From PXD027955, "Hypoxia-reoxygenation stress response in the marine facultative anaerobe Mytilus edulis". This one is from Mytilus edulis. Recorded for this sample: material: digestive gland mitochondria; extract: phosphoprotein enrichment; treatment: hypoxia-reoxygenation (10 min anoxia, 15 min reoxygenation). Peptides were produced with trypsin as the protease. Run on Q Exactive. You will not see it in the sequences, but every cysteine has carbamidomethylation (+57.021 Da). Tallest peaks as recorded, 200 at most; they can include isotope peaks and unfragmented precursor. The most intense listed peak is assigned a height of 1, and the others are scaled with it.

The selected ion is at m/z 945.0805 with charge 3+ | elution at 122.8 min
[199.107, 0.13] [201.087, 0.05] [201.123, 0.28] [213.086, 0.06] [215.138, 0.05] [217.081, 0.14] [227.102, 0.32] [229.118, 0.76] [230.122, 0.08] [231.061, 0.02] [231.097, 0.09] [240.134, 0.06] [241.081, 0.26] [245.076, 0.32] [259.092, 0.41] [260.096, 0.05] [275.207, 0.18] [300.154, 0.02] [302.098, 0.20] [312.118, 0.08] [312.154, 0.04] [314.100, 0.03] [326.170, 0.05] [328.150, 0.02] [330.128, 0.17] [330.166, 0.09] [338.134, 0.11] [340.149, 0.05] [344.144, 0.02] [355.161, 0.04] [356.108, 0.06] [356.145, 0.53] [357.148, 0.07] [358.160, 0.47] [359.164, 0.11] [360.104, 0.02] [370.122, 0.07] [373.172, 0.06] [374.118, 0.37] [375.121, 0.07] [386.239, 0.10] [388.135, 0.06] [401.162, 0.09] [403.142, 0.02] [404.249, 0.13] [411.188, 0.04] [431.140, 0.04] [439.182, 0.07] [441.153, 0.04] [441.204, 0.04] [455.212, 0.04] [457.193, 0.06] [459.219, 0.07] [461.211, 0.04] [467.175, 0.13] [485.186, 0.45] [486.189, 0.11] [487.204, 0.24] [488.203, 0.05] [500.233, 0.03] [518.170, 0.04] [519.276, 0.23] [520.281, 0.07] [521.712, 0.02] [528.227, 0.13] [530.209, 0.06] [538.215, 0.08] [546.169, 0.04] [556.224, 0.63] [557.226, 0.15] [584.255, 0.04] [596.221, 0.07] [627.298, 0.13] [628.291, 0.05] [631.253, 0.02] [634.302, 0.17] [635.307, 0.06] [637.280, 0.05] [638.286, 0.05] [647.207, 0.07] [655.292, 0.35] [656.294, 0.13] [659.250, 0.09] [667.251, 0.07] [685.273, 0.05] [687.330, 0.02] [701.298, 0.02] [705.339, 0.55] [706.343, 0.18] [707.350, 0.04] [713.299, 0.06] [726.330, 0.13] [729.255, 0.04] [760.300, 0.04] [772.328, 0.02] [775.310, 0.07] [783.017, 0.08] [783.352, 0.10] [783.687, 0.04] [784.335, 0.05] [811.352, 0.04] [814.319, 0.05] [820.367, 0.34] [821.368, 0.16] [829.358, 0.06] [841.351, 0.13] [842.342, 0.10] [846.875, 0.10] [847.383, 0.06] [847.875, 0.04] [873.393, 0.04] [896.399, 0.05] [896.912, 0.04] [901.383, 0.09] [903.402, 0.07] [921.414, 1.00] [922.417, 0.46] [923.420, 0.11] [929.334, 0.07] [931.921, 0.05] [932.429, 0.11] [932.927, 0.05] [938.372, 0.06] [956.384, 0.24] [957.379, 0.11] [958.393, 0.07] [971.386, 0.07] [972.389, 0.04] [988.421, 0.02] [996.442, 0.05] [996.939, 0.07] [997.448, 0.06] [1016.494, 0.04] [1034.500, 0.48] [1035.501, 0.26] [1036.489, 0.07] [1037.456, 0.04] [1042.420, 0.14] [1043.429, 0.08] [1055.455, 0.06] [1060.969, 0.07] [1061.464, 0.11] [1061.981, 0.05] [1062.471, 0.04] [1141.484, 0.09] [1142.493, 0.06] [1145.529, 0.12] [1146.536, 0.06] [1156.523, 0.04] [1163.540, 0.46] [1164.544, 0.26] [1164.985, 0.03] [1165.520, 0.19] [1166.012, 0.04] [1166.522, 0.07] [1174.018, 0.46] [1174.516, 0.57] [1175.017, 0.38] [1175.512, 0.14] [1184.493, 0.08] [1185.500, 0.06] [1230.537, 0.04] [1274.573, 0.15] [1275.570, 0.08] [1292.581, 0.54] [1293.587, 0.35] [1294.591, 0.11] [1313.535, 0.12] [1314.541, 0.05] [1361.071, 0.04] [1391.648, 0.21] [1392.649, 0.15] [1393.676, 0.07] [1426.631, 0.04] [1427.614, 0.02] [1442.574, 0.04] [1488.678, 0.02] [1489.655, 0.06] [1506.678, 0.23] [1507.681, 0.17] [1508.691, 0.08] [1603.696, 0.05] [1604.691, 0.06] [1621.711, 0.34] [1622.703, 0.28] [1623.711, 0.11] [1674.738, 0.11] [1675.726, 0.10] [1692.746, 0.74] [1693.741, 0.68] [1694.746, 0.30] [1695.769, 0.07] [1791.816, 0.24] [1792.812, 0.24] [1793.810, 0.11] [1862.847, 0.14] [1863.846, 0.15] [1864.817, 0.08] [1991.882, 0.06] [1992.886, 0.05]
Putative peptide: IDEEPEEEAVADDVEEITDADDEKK
Confidence: very high, 99%
Runners-up: none
Modified residues: none | Monoisotopic mass: 2832.2196 Da | Precursor mass error: +0.0 ppm | Bond coverage: 22 of 24 | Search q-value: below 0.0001 | Organism: Mytilus edulis | Precursor neutral mass: 2832.220 Da
Peak annotations: y8 921.414 | b2 229.118 | y15 1692.746 | y15 iso1 1693.741 | PEEEA internal 556.224 | y21^2 iso1 1174.516 | y6 705.339 | y11 1292.581 | EEP internal 356.145 | y9 1034.500 | b3 358.160 | y8 iso1 922.417 | y21^2 1174.018 | y10 1163.540 | EEPE internal 485.186 | EE internal 259.092 | y21^2 iso2 1175.017 | DEE internal 374.118 | PEEEAV internal 655.292 | y11 iso1 1293.587 | y7 820.367 | y14 1621.711 | DE internal 245.076 | EP internal 227.102 | y15 iso2 1694.746 | a2 201.123 | y14 iso1 1622.703 | y9 iso1 1035.501 | EE-H2O internal 241.081 | y10 iso1 1164.544 | b4 487.204 | y16 iso1 1792.812 | y16 1791.816 | y13 1506.678 | y4 519.276 | y12 1391.648 | ADD internal 302.098 | y6 iso1 706.343 | y2 275.207 | EEA internal 330.128 | y5 634.302 | y13 iso1 1507.681 | y7 iso1 821.368 | y12 iso1 1392.649 | PEEEA internal iso1 557.226 | y11-H2O 1274.573 | y17 iso1 1863.846 | y21^2 iso3 1175.512 | TD internal 217.081 | y17 1862.847 | b9 1042.420 | EP-CO internal 199.107 | PEEEAV internal iso1 656.294 | y3 404.249 | y10-H2O 1145.529 | y15-H2O 1674.738 | y14 iso2 1623.711 | y8 iso2 923.420 | y16 iso2 1793.810 | y11 iso2 1294.591 | EEPE internal iso1 486.189 | EEP-H2O internal 338.134 | b3 iso1 359.164 | y19^2 iso1 1061.464 | b7 842.342 | y3-H2O 386.239 | y15^2 846.875 | a3 330.166 | b10 1141.484 | EE-CO internal 231.097 | EEA-H2O internal 312.118 | b9 iso1 1043.429 | b2 iso1 230.122 | y11-H2O iso1 1275.570 | y13 iso2 1508.691 | EEE-H2O internal 370.122 | y8-H2O 903.402 | y18^2 iso1 996.939 | y4 iso1 520.281 | EEP internal iso1 357.148 | b8 971.386 | y19^2 1060.969 | DEE internal iso1 375.121 | y13-NH3 1489.655 | y5 iso1 635.307 | DEE-H2O internal 356.108 | DEK internal 373.172 | b6 713.299 | EEE internal 388.135 | y18 1991.882 | y10-H2O iso1 1146.536 | y18^2 iso2 997.448 | b10 iso1 1142.493 | y15^2 iso1 847.383 | y14-NH3 1604.691 | b4 iso1 488.203 | EA internal 201.087 | EE internal iso1 260.096 | IT internal 215.138 | y18 iso1 1992.886 | b3-H2O 340.149 | y14-H2O 1603.696 | y11-NH3^2 638.286 | y17^2 931.921 | y18^2 996.442 | DEK-H2O internal 355.161 | y8^2 461.211 | b8 iso1 972.389 | b5 584.255 | y9-H2O 1016.494 | y6 iso2 707.350 | ADDE internal 431.140 | y14^2 811.352 | b13 1442.574 | DD internal 231.061 | DVE internal 344.144 | TDAD internal 403.142 | EAV internal 300.154 | y6-H2O 687.330 | y13-H2O 1488.678 | DDE internal 360.104